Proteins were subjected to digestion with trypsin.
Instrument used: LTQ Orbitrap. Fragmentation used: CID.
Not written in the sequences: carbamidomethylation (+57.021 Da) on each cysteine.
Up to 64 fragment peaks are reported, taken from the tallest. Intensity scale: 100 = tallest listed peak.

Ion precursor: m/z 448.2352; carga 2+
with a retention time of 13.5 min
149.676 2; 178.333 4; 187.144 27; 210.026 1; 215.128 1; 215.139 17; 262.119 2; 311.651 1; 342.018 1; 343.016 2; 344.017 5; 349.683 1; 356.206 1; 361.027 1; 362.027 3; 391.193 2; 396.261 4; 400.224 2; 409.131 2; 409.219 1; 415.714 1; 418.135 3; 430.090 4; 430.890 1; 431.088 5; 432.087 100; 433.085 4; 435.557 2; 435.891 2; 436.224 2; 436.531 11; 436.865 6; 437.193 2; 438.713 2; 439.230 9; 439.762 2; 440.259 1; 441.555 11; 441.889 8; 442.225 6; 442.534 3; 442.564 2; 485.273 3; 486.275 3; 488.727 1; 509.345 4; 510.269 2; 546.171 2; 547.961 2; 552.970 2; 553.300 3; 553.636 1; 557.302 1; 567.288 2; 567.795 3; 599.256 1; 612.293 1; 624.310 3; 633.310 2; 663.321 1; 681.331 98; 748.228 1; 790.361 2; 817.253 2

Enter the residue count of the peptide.
Length: 9 residues.

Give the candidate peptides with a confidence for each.
TIGGGTYAR
Posterior probability: 99%

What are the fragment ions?
409.219 (y3), 510.269 (y4), 567.288 (y5), 624.310 (y6), 681.331 (y7), 215.139 (b2), 663.321 (y7-H2O), 187.144 (a2), 439.230 (precursor-H2O++)

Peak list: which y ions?
y3, y4, y5, y6 and y7.

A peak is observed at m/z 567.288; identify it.
m/z 567.288 is y5: the last 5 residues (GTYAR), charge 1+.